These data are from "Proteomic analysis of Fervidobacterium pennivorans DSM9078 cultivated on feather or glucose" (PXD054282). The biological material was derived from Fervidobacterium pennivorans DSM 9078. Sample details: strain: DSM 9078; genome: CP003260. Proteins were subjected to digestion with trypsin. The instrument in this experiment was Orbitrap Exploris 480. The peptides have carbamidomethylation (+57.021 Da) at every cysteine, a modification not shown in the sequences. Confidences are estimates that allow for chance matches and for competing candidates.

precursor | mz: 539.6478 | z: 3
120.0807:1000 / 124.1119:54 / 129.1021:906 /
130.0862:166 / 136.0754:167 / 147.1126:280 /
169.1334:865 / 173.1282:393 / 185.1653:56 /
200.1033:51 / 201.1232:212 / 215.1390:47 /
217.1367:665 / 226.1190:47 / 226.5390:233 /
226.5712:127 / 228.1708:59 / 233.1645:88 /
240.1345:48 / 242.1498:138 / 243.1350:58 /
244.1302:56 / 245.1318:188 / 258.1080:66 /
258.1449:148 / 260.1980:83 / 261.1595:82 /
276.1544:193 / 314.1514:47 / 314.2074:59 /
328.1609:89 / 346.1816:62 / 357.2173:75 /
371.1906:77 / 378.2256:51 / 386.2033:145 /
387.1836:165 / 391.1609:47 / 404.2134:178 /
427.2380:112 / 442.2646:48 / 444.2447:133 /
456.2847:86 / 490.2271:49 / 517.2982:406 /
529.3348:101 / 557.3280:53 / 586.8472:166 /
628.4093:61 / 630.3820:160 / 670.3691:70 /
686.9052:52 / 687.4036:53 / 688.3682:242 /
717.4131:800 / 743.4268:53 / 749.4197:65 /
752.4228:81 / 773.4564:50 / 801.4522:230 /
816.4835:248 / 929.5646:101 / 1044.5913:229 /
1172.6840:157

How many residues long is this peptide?
Peptide length = 14 residues.

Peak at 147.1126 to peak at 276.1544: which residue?
The interval measures 129.0418 and matches glutamate (E), residue mass 129.0426.

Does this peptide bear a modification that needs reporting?
The answer is no.

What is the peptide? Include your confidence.
LMTVKDIVSLLQEK
Probability: 0.99
Competing matches: none in contention

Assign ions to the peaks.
[(129.1021, "y1-H2O+"), (130.0862, "y1-NH3+"), (147.1126, "y1+"), (173.1282, "int(TV-CO)"), (201.1232, "int(TV)"), (217.1367, "a2+"), (228.1708, "int(VK)"), (242.1498, "int(LQ)"), (244.1302, "int(KD)"), (245.1318, "b2+"), (258.1080, "int(QE)"), (258.1449, "y2-H2O+"), (276.1544, "y2+"), (314.2074, "int(SLL)"), (346.1816, "b3+"), (371.1906, "int(LQE)"), (386.2033, "y3-H2O+"), (387.1836, "y3-NH3+"), (404.2134, "y3+"), (427.2380, "b4-H2O+"), (442.2646, "int(SLLQ)"), (444.2447, "int(TVKD)"), (456.2847, "y8-H2O++"), (517.2982, "y4+"), (586.8472, "y10++"), (630.3820, "y5+"), (686.9052, "y12++"), (687.4036, "y12++ 13C"), (688.3682, "b6+"), (717.4131, "y6+"), (743.4268, "y13-H2O++"), (752.4228, "y13++"), (773.4564, "a7+"), (801.4522, "b7+"), (816.4835, "y7+"), (929.5646, "y8+"), (1044.5913, "y9+"), (1172.6840, "y10+")]

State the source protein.
Acyl carrier protein (acpP, H9UDJ4), residues 65 to 78.

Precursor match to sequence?
The computed m/z is 539.6479; the error is therefore -0.2 ppm.

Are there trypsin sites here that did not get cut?
The count is 1, after K5.

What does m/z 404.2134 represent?
The ion y3+ gives the peak at m/z 404.2134; it corresponds to the last 3 residues (QEK), charge 1+.